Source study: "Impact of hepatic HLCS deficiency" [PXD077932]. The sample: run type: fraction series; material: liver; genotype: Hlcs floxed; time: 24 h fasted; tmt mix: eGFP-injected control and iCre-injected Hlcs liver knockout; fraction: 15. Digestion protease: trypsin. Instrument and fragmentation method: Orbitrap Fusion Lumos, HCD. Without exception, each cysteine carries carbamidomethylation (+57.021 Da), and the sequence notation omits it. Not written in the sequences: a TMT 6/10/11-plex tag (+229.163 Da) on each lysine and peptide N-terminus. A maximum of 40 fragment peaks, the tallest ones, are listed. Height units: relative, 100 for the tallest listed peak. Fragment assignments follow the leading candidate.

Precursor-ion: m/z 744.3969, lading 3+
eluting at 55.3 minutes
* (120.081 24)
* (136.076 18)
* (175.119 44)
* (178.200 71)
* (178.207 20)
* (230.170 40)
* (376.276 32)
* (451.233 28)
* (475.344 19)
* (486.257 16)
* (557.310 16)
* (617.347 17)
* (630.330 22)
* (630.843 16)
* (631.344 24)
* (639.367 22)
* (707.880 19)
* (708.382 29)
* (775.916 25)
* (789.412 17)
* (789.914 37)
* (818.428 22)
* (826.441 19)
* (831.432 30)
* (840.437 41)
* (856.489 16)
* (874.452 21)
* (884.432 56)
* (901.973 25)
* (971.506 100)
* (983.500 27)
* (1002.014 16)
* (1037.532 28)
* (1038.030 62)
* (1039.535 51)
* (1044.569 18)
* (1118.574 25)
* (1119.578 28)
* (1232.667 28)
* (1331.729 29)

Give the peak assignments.
* 175.119 = y1+ +R
* 874.452 = y7+
* 971.506 = y8+ +P
* 486.257 = y8++
* 1118.574 = y9+ +F
* 630.330 = b4+
* 451.233 = b6++ +RD
* 557.310 = b8++ +VL
* 630.843 = b9++ +F
* 707.880 = b11++ +PG
* 789.412 = b12++ +Y
* 884.432 = b6-NH3+
* 983.500 = b7-NH3+
* 120.081 = immonium F
* 136.076 = immonium Y
* 230.170 = intact tag
* 631.344 = b9++ 13C
* 708.382 = b11++ 13C
* 1119.578 = y9+ 13C

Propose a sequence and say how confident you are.
AEAERDVLFPGYTHLQR
Confidence in the match: almost certain, 99%

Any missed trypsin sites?
Number missed: 1, directly after R5.

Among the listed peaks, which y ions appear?
y1, y7, y8 and y9.

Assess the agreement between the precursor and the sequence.
The m/z calculates to 744.3972, so the error is -0.4 ppm.

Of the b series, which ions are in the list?
b4, b6, b8, b9, b11 and b12.